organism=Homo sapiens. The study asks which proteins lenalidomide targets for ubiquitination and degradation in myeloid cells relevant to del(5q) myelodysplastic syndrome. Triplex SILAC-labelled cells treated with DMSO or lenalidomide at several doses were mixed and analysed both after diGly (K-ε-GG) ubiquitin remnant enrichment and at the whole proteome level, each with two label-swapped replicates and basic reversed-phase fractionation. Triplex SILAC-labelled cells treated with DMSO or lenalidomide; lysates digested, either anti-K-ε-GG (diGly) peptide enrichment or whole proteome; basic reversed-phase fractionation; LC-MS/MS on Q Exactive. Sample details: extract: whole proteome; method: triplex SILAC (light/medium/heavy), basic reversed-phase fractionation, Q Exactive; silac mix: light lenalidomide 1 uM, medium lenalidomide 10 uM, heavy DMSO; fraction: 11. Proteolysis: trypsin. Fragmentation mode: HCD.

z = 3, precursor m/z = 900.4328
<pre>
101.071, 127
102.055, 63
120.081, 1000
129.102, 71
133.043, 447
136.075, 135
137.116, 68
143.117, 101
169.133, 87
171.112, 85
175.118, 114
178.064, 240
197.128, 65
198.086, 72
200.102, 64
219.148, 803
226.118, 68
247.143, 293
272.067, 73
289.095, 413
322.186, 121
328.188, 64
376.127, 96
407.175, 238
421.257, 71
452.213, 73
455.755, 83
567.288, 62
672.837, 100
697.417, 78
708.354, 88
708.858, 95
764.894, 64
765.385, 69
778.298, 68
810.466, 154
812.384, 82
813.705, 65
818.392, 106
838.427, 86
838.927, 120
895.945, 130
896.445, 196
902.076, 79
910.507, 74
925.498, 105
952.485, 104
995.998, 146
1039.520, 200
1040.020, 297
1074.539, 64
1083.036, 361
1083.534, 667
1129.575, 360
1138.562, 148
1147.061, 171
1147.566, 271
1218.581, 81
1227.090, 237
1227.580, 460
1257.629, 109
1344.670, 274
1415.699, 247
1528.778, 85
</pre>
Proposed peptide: FVC(cam)QSSSIDFLASQGFDFNKVFR (99%)
Mass error: -3.1 ppm
Source protein: Poly(A)-specific ribonuclease PARN (PARN, O95453)
Taxon: Homo sapiens
Measured neutral mass: 2698.277 Da
Ions assigned: 101.071 (imm Q); 120.081 (imm F); 133.043 (imm C(cam)); 175.118 (y1); 219.148 (a2); 247.143 (b2); 289.095 (int. C(cam)Q); 322.186 (y2); 376.127 (int. C(cam)QS); 407.175 (b3); 421.257 (y3); 672.837 (y11²⁺); 708.354 (y12²⁺); 708.858 (y12²⁺ iso1); 764.894 (y13²⁺); 810.466 (y6); 818.392 (y21³⁺); 838.427 (y14²⁺); 838.927 (y14²⁺ iso1); 895.945 (y15²⁺); 896.445 (y15²⁺ iso1); 925.498 (y7); 952.485 (y16²⁺); 995.998 (y17²⁺); 1039.520 (y18²⁺); 1040.020 (y18²⁺ iso1); 1074.539 (y19-NH3²⁺); 1083.036 (y19²⁺); 1083.534 (y19²⁺ iso1); 1129.575 (y9); 1138.562 (y20-NH3²⁺); 1147.061 (y20²⁺); 1147.566 (y20²⁺ iso1); 1218.581 (y21-NH3²⁺); 1227.090 (y21²⁺); 1257.629 (y10); 1344.670 (y11); 1415.699 (y12); 1528.778 (y13)